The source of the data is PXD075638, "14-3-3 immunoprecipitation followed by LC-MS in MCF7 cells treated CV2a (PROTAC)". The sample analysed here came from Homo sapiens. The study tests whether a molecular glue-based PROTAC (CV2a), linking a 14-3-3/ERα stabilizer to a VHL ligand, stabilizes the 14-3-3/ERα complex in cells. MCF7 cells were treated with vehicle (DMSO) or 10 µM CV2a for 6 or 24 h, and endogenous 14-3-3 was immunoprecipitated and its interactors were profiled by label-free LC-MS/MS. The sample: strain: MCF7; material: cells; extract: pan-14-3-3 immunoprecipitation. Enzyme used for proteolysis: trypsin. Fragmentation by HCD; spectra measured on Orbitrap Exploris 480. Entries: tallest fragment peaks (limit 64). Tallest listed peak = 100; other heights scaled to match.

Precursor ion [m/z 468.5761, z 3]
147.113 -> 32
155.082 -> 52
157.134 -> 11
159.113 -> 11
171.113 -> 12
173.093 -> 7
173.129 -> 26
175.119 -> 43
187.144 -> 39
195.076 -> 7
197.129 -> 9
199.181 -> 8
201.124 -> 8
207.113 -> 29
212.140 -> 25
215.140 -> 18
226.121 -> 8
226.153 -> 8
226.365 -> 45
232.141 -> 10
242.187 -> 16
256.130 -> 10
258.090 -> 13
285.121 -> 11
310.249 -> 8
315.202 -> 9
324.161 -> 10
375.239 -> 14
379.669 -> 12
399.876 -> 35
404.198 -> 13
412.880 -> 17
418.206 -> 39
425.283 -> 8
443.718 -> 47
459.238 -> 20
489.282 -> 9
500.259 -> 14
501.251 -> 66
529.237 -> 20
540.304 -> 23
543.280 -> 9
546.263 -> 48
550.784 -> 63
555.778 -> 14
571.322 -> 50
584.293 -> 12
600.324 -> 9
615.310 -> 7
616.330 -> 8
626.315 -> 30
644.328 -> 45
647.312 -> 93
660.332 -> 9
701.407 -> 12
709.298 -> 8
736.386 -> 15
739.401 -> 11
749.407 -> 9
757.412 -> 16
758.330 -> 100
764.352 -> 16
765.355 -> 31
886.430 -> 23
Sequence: KLEN[Deamidated]GTITQNER
How sure: very likely
Modified residues: deamidation on N4; Calculated monoisotopic mass: 1402.7052 Da; Matched intensity: 31%; Backbone bonds with an ion: 8 of 11; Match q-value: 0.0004; Protein match: Inositol 1,4,5-trisphosphate-gated calcium channel ITPR2 (ITPR2, Q14571); Residues the ladder does not order: K1-L2, E3-G5
Fragment ions:
  647.312 y5
  550.784 b10++
  546.263 y4
  644.328 b6
  175.119 y1
  418.206 y3
  626.315 b6-H2O
  529.237 y4-NH3
  757.412 b7
  242.187 b2
  739.401 b7-H2O
  324.161 y5++
  543.280 b5
  616.330 a6
  615.310 b11++